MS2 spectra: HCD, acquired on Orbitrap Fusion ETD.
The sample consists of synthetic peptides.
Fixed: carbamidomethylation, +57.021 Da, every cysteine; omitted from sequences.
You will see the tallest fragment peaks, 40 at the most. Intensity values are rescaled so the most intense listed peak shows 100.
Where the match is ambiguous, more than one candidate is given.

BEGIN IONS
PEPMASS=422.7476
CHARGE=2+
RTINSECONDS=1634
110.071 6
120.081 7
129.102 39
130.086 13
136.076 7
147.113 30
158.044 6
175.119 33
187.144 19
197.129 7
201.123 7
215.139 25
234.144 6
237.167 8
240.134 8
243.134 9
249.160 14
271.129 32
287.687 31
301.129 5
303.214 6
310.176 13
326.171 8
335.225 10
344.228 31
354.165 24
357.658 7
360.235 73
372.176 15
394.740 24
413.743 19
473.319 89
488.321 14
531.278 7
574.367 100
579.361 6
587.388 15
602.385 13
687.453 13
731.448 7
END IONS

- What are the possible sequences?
  [+42.0106]-DLTLGKR
Posterior probability: 90%

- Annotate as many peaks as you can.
  b1 at 158.044; y1 at 175.119; internal LT-CO at 187.144; internal LT-H2O at 197.129; internal LT at 215.139; a2 at 243.134; b2 at 271.129; y5 2+ at 287.687; y2 at 303.214; y6-H2O 2+ at 335.225; y6 2+ at 344.228; b3-H2O at 354.165; y3 at 360.235; b3 at 372.176; precursor-H2O 2+ at 413.743; y4 at 473.319; y5 at 574.367; y6 at 687.453